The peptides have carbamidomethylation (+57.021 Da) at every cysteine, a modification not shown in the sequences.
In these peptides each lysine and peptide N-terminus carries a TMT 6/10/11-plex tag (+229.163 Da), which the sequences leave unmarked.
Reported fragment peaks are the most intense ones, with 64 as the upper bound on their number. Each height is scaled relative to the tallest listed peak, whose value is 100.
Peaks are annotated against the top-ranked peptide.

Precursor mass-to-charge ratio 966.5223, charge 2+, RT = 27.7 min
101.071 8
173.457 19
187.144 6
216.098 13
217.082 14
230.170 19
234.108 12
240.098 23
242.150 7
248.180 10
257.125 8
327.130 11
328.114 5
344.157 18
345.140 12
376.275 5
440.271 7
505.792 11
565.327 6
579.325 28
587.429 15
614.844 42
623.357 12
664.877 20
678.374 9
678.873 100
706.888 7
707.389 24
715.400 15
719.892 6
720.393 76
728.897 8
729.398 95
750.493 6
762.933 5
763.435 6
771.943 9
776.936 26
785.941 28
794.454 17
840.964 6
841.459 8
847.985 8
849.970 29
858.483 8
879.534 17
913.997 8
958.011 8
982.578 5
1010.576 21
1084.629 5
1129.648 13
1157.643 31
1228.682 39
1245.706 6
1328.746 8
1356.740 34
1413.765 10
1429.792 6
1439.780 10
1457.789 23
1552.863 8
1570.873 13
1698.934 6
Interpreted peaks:
m/z 101.07: immonium Q
m/z 216.10: y2-H2O
m/z 217.08: y2-NH3
m/z 230.17: whole tag
m/z 234.11: y2
m/z 242.15: int. LQ
m/z 257.13: int. QQ
m/z 344.16: y3-H2O
m/z 345.14: y3-NH3
m/z 587.43: b1
m/z 614.84: b6++
m/z 678.87: b7++
m/z 720.39: b8-H2O++
m/z 729.40: b8++
m/z 750.49: b2
m/z 776.94: b9-H2O++
m/z 785.94: b9++
m/z 840.96: b10-H2O++
m/z 841.46: b10-NH3++
m/z 849.97: b10++
m/z 879.53: b3
m/z 914.00: b11++
m/z 958.01: p-NH3++
m/z 982.58: a4
m/z 1010.58: b4
m/z 1129.65: a5
m/z 1157.64: b5
m/z 1228.68: b6
m/z 1328.75: a7
m/z 1356.74: b7
m/z 1429.79: a8
m/z 1439.78: b8-H2O
m/z 1457.79: b8
m/z 1552.86: b9-H2O
m/z 1570.87: b9
m/z 1698.93: b10
Putative peptide: KYEMFAQTLQQS
How sure: almost certain
Alternative assignments: none
Formula: C81[13C]8H140N18[15N]2O25S
Precursor mass error: +3.7 ppm
Explained intensity: 72%
Cleavages seen: 11 of 11
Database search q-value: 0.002
Species: Homo sapiens
Observed mass: 1931.030 Da
Termini: one end was not made by the enzyme

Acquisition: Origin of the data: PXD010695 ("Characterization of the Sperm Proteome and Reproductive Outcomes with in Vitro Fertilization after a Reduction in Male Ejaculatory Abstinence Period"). Sample organism: Homo sapiens. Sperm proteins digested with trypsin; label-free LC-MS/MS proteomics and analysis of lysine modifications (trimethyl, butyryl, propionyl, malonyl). Sample conditions: material: sperm from semen; clinical group: normal. Enzyme used for proteolysis: trypsin. Spectra from Orbitrap Fusion, fragmentation method HCD.